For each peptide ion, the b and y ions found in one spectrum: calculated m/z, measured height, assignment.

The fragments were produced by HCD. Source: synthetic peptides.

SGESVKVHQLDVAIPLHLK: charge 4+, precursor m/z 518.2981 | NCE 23
[145.06,57] [b2]
[147.11,57] [y1]
[260.20,136] [y2]
[274.10,199] [b3]
[304.20,3687] [y5^2]
[360.74,152] [y6^2]
[361.14,63] [b4]
[397.26,201] [y3]
[412.72,52] [b8^2]
[427.23,37] [b12^3]
[445.79,67] [y8^2]
[450.91,218] [b13^3]
[460.20,147] [b5]
[476.75,151] [b9^2]
[488.60,56] [b14^3]
[510.34,267] [y4]
[533.29,139] [b10^2]
[590.80,862] [b11^2]
[599.70,233] [y16^3]
[604.33,204] [b17^3]
[607.39,7070] [y5]
[640.34,2345] [b12^2]
[642.71,66] [y17^3]
[661.72,92] [y18^3]
[675.85,10000] [b13^2]
[687.37,53] [b7]
[720.48,233] [y6]
[732.40,1163] [b14^2]

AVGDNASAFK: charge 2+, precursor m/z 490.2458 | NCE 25
[147.11,773] [y1]
[171.11,3535] [b2]
[228.13,259] [b3]
[294.18,298] [y2]
[343.16,216] [b4]
[365.22,191] [y3]
[405.19,126] [y8^2]
[452.25,429] [y4]
[454.73,1152] [y9^2]
[523.29,273] [y5]
[637.33,582] [y6]
[752.36,459] [y7]
[809.38,10000] [y8]
[908.45,142] [y9]

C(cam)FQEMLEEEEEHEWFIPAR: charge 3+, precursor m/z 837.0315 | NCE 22
[308.11,2893] [b2]
[343.21,1093] [y3]
[436.16,1753] [b3]
[456.29,262] [y4]
[528.27,432] [y8^2]
[565.21,1548] [b4]
[603.36,811] [y5]
[657.32,323] [y10^2]
[696.25,972] [b5]
[721.84,749] [y11^2]
[786.36,2020] [y12^2]
[789.44,379] [y6]
[809.33,928] [b6]
[850.88,4089] [y13^2]
[907.42,5791] [y14^2]
[918.48,262] [y7]
[938.37,263] [b7]
[953.87,724] [b14^2]
[972.94,4956] [y15^2]
[1037.46,6953] [y16^2]
[1101.49,10000] [y17^2]

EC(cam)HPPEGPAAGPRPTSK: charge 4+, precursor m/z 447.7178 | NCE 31
[147.11,4573] [y1]
[234.14,821] [y2]
[262.60,776] [b4^2]
[375.65,1425] [b6^2]
[404.16,1130] [b7^2]
[407.23,1851] [y8^2]
[422.23,10000] [y13^3]
[427.14,936] [b3]
[488.20,1115] [b9^2]
[491.28,1753] [y10^2]
[518.91,960] [b15^3]
[519.79,6064] [y11^2]
[524.19,3442] [b4]
[547.92,1083] [b16^3]
[584.31,2061] [y12^2]
[632.84,5049] [y13^2]
[742.42,1840] [y7]
[813.46,848] [y8]

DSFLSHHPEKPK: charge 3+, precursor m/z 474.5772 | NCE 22
[147.11,58] [y1]
[203.07,2079] [b2]
[244.17,326] [y2]
[299.68,2052] [y5^2]
[350.13,1144] [b3]
[368.21,314] [y6^2]
[372.26,109] [y3]
[412.69,425] [b7^2]
[436.74,967] [y7^2]
[480.26,6265] [y8^2]
[501.30,84] [y4]
[536.80,8765] [y9^2]
[550.25,91] [b5]
[589.78,399] [b10^2]
[598.36,1255] [y5]
[610.33,10000] [y10^2]
[638.31,236] [b11^2]
[653.85,577] [y11^2]
[687.31,107] [b6]
[735.41,376] [y6]
[824.37,674] [b7]